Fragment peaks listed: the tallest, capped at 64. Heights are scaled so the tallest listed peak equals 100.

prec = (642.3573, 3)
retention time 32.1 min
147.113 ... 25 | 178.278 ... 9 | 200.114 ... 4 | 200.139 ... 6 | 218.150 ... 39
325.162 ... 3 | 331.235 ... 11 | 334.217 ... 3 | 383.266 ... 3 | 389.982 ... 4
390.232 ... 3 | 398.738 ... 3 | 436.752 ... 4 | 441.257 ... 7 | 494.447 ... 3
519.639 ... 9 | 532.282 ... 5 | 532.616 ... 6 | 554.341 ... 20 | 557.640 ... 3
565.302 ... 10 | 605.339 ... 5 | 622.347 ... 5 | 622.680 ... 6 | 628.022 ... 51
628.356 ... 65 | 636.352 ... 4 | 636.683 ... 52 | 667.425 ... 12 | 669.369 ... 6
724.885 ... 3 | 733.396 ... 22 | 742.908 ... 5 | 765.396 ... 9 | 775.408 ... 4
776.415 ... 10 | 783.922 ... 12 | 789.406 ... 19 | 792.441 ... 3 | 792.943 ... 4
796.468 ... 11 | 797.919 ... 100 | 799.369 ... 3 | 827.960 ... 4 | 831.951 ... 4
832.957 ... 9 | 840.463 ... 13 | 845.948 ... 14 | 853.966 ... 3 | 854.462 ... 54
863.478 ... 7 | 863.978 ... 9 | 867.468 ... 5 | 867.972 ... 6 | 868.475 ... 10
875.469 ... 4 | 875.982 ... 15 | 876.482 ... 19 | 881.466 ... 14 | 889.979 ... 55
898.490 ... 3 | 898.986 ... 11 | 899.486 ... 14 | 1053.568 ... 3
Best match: (carb)-RAAVLLEQERQQEIAK
Estimated confidence: weak
Alternatives: none
Measured neutral mass: 1924.050 Da
Assignments:
  147.11 y1
  200.11 b1
  200.14 y2-H2O
  218.15 y2
  325.16 b3-NH3
  331.24 y3
  334.22 b6++
  398.74 b7++
  436.75 y7++
  441.26 b4
  554.34 b5
  565.30 y9++
  605.34 b10++
  636.35 precursor-H2O+++
  636.68 precursor-NH3+++
  667.43 b6
  669.37 b11++
  724.89 b12-NH3++
  733.40 b12++
  742.91 y12++
  783.92 y13-NH3++
  789.41 b13-NH3++
  792.44 y13++
  792.94 y13++ iso1
  796.47 b7
  797.92 b13++
  827.96 y14++
  845.95 b14-NH3++
  854.46 b14++
  863.48 y15++
  863.98 y15++ iso1
  881.47 b15-NH3++
  889.98 b15++
  1053.57 b9

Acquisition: The study covers Homo sapiens and Mus musculus. The proteins were cleaved with trypsin. MS/MS on Orbitrap Fusion Lumos, fragmentation by HCD.